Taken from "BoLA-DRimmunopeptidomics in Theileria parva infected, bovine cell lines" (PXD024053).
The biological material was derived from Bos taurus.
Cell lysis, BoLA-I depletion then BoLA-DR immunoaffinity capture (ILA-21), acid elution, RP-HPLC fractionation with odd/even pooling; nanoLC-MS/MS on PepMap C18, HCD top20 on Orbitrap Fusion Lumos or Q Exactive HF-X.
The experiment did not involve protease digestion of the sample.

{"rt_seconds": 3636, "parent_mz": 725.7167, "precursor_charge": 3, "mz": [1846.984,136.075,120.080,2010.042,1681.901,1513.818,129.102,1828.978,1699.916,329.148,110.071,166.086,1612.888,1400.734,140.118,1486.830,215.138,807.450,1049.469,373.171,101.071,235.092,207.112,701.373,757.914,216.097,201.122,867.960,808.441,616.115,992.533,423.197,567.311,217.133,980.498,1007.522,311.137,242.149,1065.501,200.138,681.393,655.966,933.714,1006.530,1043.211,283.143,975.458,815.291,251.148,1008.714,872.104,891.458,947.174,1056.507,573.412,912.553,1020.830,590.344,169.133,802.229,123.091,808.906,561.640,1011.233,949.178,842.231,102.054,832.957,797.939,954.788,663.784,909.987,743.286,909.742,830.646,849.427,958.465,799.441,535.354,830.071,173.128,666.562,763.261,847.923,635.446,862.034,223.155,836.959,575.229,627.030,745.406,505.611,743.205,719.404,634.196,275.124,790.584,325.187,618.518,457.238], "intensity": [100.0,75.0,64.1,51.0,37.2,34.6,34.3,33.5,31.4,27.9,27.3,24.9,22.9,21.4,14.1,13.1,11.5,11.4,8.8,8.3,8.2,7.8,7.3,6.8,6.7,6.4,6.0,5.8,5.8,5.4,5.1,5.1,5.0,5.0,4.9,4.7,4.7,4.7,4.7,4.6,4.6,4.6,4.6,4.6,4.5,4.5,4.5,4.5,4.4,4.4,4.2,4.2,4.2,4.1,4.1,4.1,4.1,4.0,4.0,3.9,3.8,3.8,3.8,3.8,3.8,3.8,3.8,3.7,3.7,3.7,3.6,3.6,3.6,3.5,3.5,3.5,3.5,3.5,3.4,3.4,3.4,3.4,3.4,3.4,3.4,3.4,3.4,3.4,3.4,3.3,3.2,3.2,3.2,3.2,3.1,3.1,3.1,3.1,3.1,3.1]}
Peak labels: 101.07: Imm-Q; 102.05: Imm-E; 120.08: Imm-F; 136.08: Imm-Y; 166.09: y1; 216.10: internal QS; 242.15: internal IQ; 311.14: y2-18; 329.15: y2; 373.17: b3; 457.24: internal IQSQ; 575.23: b5; 797.94: b14-18^2+; 1400.73: b12; 1513.82: b13; 1612.89: b14; 1681.90: b15-18; 1699.92: b15; 1828.98: b16-18; 1846.98: b16; 2010.04: b17
First choice: KDESDKKIIQSQIVSFYF
Assignment confidence: 90%
Runners-up: none
Molecular formula: C100H155N23O31 | Calculated mass: 2174.1259 Da | Explained intensity: 57% | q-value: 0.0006 | Order not shown by the fragments: K1-E3, S4-D5, K6-Q12